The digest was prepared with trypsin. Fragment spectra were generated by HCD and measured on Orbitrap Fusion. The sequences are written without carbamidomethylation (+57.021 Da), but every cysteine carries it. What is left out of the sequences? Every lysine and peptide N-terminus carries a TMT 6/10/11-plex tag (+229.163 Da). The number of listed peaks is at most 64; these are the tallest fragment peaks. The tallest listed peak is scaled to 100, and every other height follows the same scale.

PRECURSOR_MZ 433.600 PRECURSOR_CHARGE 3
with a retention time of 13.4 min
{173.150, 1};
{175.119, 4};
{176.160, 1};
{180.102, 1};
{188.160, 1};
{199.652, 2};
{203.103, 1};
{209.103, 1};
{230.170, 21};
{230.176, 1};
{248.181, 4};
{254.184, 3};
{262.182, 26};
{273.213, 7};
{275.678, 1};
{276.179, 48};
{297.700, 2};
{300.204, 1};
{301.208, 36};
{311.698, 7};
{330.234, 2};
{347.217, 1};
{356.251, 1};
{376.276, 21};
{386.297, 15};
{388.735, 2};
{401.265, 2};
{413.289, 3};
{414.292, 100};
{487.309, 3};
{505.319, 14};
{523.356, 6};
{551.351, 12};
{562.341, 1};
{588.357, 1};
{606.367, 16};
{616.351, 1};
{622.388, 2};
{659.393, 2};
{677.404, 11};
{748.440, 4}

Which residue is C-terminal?
The residue is lysine (K).

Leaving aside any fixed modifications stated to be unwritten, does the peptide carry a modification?
Modifications to report: none.

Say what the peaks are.
376.276 (y1), 505.319 (y2), 606.367 (y3), 677.404 (y4), 748.440 (y5), 301.208 (b1), 414.292 (b2), 551.351 (b3), 276.179 (b3++), 622.388 (b4), 311.698 (b4++), 347.217 (b5++), 487.309 (y2-H2O), 588.357 (y3-H2O), 659.393 (y4-H2O), 388.735 (b6-H2O++), 273.213 (a1), 386.297 (a2), 523.356 (a3), 209.103 (int HA), 230.170 (cleaved tag)

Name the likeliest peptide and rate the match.
ALHAATEK (confidence 99%)

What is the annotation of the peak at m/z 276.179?
Ion b3++ is the peak at m/z 276.179: the first 3 residues (ALH), charge 2+.

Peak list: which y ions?
y1, y2, y3, y4 and y5.

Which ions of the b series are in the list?
b1, b2, b3, b4 and b5.

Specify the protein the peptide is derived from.
CAP-Gly domain-containing linker protein 1 (Clip1, Q9JK25), residues 578 to 585 (not unique: other genes encoding it, 1).